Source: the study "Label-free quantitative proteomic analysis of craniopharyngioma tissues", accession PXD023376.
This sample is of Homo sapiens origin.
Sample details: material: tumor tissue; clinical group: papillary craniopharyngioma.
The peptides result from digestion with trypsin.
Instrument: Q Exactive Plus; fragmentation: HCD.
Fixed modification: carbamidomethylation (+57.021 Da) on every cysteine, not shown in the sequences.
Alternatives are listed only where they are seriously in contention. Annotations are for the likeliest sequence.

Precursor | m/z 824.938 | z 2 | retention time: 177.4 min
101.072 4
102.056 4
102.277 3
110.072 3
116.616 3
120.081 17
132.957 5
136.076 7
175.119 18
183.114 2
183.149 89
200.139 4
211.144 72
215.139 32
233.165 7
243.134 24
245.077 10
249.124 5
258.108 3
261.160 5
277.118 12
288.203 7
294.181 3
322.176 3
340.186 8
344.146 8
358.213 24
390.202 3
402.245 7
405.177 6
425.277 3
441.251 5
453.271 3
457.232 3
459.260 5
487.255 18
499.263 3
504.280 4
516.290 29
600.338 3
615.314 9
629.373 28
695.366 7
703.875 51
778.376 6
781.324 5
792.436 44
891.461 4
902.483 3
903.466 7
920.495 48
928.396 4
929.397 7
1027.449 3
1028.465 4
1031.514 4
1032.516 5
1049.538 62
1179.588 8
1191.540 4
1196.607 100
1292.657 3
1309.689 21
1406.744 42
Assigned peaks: {"101.072": "imm. Q", "102.056": "imm. E", "120.081": "imm. F", "136.076": "imm. Y", "175.119": "y1", "183.149": "internal-PL-CO", "211.144": "internal-PL", "215.139": "a2", "233.165": "internal-LF-CO", "243.134": "b2", "249.124": "internal-FE-CO", "258.108": "internal-EQ", "261.160": "internal-LF", "277.118": "internal-FE", "288.203": "y2", "322.176": "b3-H2O", "340.186": "b3", "358.213": "internal-PLF", "390.202": "internal-LFE", "402.245": "y3", "405.177": "internal-FEQ", "425.277": "a4", "453.271": "b4", "487.255": "internal-EPLF", "499.263": "y4-NH3", "516.290": "y4", "600.338": "b5", "615.314": "internal-PLFEQ", "629.373": "y5", "695.366": "y11-NH3++", "703.875": "y11++", "778.376": "internal-PLFEQY", "792.436": "y6", "903.466": "y7-NH3", "920.495": "y7", "1032.516": "y8-NH3", "1049.538": "y8", "1179.588": "y9-NH3", "1196.607": "y9", "1292.657": "y10-NH3", "1309.689": "y10", "1406.744": "y11"}
First choice: LEPLFEQYINNLR
Certainty: 99%
Not ruled out: -
Modified residues: none
Intensity explained: 90%
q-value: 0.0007
Measured neutral mass: 1647.861 Da
Cleavage: one end was not made by the enzyme